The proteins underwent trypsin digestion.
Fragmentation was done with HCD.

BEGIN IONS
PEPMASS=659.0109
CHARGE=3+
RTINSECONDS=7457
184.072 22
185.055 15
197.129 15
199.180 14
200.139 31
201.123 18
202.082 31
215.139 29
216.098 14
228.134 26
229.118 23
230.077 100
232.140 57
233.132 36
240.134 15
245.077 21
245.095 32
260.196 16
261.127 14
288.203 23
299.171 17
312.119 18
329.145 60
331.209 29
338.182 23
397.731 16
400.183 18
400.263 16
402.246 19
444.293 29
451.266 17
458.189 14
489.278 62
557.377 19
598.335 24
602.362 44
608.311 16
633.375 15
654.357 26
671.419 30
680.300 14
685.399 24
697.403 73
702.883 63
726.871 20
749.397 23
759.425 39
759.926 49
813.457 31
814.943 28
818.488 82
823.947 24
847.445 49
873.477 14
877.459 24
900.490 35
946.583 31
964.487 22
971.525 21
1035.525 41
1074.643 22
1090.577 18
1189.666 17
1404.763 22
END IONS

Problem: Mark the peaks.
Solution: 202.082 [a2+], 216.098 [internal GGT], 228.134 [internal LGG], 230.077 [b2+], 232.140 [y2+], 312.119 [b3-NH3+], 329.145 [b3+], 331.209 [y3+], 444.293 [y4+], 458.189 [b4+], 557.377 [y5+], 671.419 [y6+], 702.883 [y13++], 759.425 [y14++], 759.926 [y14++ 13C], 814.943 [y15-H2O++], 818.488 [y7+], 823.947 [y15++], 873.477 [y16++], 946.583 [y8+], 1074.643 [y9+], 1189.666 [y10+], 1404.763 [y13+]

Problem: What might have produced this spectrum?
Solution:
  NDVELGGTDQKFNLLVGR, very strong, 99%
Probable co-eluting peptide: VTHLFVPM(+15.99)ASGAM(+15.99)ISGIGR, 3+, precursor 659.34. Ions: 201.123 [b2+], 338.182 [b3+], 402.246 [y4+], 451.266 [b4+], 489.278 [y5+], 598.335 [b5+], 602.362 [y6+], 697.403 [b6+], 749.397 [y7+], 877.459 [y9+], 964.487 [y10+], 1035.525 [y11+]